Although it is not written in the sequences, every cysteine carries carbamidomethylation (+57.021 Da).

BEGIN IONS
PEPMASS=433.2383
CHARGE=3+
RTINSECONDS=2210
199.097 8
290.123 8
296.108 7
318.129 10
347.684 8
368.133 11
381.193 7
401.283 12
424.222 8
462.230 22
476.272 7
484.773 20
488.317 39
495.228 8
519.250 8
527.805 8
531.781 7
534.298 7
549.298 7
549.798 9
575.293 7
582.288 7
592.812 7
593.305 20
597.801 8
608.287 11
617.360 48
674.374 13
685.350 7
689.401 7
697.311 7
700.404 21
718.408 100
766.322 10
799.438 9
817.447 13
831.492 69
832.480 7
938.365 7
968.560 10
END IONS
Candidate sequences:
  LSEHLTESILR, near certain, 99%
Calculated mass: 1296.7038 Da
Precursor mass error: -8.2 ppm
Explained intensity: 59%
Protein: Guanylate-binding protein 4 (GBP4, Q96PP9)
Position in protein: 428-438
Taxon: Homo sapiens
Precursor neutral mass: 1296.693 Da
Residues the ladder does not order: I9-R11
Fragment matches:
m/z 318.129: internal TES
m/z 401.283: y3
m/z 476.272: y8-NH3²⁺
m/z 484.773: y8²⁺
m/z 488.317: y4
m/z 549.298: y9²⁺
m/z 549.798: y9²⁺ iso1
m/z 592.812: y10²⁺
m/z 617.360: y5
m/z 700.404: y6-H2O
m/z 718.408: y6
m/z 831.492: y7
m/z 968.560: y8

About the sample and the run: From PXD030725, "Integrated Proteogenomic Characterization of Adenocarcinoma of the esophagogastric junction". The specimen is from Homo sapiens. Conditions of this sample: material: esophagogastric junction tissue. Enzyme used for proteolysis: trypsin. Spectra from autoflex.